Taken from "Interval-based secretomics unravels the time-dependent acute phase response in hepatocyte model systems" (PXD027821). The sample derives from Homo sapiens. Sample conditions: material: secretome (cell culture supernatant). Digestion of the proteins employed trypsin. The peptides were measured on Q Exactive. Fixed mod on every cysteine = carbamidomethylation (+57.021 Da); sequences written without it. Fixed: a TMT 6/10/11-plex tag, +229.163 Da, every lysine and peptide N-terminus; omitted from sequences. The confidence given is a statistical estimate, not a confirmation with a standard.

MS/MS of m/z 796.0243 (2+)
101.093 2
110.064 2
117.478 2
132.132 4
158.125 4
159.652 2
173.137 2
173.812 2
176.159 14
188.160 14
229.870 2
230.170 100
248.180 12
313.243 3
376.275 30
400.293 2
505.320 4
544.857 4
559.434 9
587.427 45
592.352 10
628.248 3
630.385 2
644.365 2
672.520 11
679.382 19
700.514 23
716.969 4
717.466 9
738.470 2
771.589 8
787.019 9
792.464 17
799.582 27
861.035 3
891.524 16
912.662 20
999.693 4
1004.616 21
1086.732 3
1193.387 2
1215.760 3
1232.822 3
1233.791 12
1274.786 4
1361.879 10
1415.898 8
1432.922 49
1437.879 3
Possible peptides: {"KLVLSSEK": "99%"}
Modifications: only the fixed ones
Calculated monoisotopic mass: 1590.0325 Da
Explained intensity: 67%
Backbone bonds with an ion: 7 of 7
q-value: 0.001
Observed mass: 1590.034 Da
Stretches of unproven order: none
Interpreted peaks: 376.275 is y1+; 505.320 is y2+; 592.352 is y3+; 679.382 is y4+; 792.464 is y5+; 891.524 is y6+; 1004.616 is y7+; 587.427 is b1+; 700.514 is b2+; 799.582 is b3+; 912.662 is b4+; 999.693 is b5+; 1086.732 is b6+; 1215.760 is b7+; 559.434 is a1+; 672.520 is a2+; 771.589 is a3+; 787.019 is prec-H2O++; 230.170 is cleaved tag